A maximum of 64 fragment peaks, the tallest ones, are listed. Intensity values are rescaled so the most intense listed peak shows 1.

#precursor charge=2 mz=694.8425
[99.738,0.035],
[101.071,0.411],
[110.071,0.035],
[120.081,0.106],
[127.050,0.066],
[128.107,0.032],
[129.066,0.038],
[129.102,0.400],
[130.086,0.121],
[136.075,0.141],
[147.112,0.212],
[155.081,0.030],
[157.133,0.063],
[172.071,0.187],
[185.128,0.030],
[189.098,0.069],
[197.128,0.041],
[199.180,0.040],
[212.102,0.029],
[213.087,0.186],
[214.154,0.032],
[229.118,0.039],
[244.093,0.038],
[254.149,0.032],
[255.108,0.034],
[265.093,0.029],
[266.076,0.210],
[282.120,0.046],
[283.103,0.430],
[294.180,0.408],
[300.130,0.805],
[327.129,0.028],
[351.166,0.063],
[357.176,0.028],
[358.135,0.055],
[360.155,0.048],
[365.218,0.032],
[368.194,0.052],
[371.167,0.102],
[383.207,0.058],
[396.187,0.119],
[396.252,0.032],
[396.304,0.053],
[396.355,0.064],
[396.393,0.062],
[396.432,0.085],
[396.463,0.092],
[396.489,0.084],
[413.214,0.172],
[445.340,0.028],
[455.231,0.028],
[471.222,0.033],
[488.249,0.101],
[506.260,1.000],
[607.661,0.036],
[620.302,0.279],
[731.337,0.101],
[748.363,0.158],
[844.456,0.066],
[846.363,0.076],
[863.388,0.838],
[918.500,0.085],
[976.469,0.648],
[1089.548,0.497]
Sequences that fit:
* NGQLIDQNPDFK: 0.99
Elemental formula: C60H93N17O21 | Error: -2.0 ppm | Intensity explained: 79% | Backbone bonds with an ion: 9 of 11 | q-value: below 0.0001 | Neutral mass: 1387.670 Da | Residues the ladder does not order: N1-G2, P9-D10
Assignments: y4+ 506.26, y7+ 863.39, b3+ 300.13, y8+ 976.47, y9+ 1089.55, b3-NH3+ 283.10, imm. Q 101.07, y2+ 294.18, y1-H2O+ 129.10, y5+ 620.30, y1+ 147.11, b2+ 172.07, internal-PD 213.09, b4+ 413.21, y6+ 748.36, y1-NH3+ 130.09, b4-NH3+ 396.19, imm. F 120.08, y6-NH3+ 731.34, y4-H2O+ 488.25, y7-NH3+ 846.36, internal-DQN 358.14, internal-PDF 360.16, b3-H2O+ 282.12, internal-ID 229.12, internal-DQ 244.09, internal-IDQN 471.22, internal-NP 212.10, internal-NPD 327.13, internal-IDQ 357.18

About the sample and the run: Sample species: Schistosoma mansoni. Experimental condition: material: esophageal fragment of adult worm; time: adult, 45 days after mouse infection. Protease for the digest: trypsin. Instrument: Q Exactive HF.